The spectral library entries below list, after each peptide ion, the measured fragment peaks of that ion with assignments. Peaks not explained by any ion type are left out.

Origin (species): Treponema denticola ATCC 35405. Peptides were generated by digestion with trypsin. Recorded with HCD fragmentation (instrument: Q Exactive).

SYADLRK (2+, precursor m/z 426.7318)
    129.1022 308 y1-H2O
    130.0863 105 y1-NH3
    136.0757 405 immonium Y
    147.1129 102 y1
    223.1076 999 a2
    251.1028 79 b2
    270.1916 34 int LR
    303.2101 17 y2
    399.2712 33 y3-NH3
    416.2977 475 y3
    456.2577 21 int ADLR
    531.3246 99 y4
    585.3364 19 y5-NH3
    602.3622 267 y5
    765.4230 21 y6
Probability: 0.99

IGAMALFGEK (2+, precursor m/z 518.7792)
    120.0811 511 immonium F
    129.1025 504 y1-H2O
    130.0864 240 y1-NH3
    143.1182 185 a2
    147.1131 453 y1
    171.1132 999 b2
    175.0901 154 int AM-CO
    203.0851 240 int AM
    205.0972 103 int FG
    242.1502 309 b3
    258.1452 151 y2-H2O
    260.1067 301 int GAM
    274.1223 192 int AMA
    316.1680 122 int MAL
    331.1437 384 int GAMA
    333.1780 592 y3
    416.2336 102 a5
    444.2272 154 b5
    480.2464 835 y4
    593.3304 336 y5
    664.3677 475 y6
    795.4086 197 y7
    866.4462 129 y8
    923.4669 446 y9
Probability: 0.99

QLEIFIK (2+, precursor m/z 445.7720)
    120.0810 999 immonium F
    129.1024 785 y1-H2O
    130.0864 697 y1-NH3
    147.1130 954 y1
    214.1552 162 a2
    215.1393 181 int LE-CO
    224.1395 280 b2-H2O
    225.1234 200 b2-NH3
    233.1650 382 int IF-CO
    242.1866 84 y2-H2O
    243.1337 319 int LE
    260.1971 478 y2
    261.1598 212 int IF
    353.1822 444 b3-H2O
    354.1642 145 b3-NH3
    356.2188 51 int LEI
    372.1918 90 int EIF-H2O
    390.2029 151 int EIF
    407.2657 330 y3
    436.7662 67 parent-H2O^2
    466.2664 501 b4-H2O
    520.3497 128 y4
    613.3345 218 b5-H2O
    631.3827 106 y5-H2O
    649.3927 142 y5
Probability: 0.99

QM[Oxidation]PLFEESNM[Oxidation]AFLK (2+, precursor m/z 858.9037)
    120.0811 999 immonium F
    129.1025 813 y1-H2O
    130.0865 395 y1-NH3
    147.1131 660 y1
    212.1031 287 b2-CH4SO
    258.0905 578 b2-H2O
    259.0741 632 b2-NH3
    260.1970 379 y2
    276.1017 854 b2
    356.1261 567 b3-NH3
    358.2137 293 int PLF
    407.2661 384 y3
    469.2104 274 b4-NH3
    478.3055 326 y4
    487.2560 308 int PLFE
    561.3411 218 y5-CH4SO
    616.2975 239 int PLFEE
    762.4174 309 y7-CH4SO
    826.4183 238 y7
    891.4622 333 y8-CH4SO
    955.4592 268 y8
    1020.5013 427 y9-CH4SO
    1084.4957 277 y9
    1167.5673 639 y10-CH4SO
    1231.5703 368 y10
    1377.7034 762 y12-CH4SO
    1441.7047 218 y12
Probability: 0.99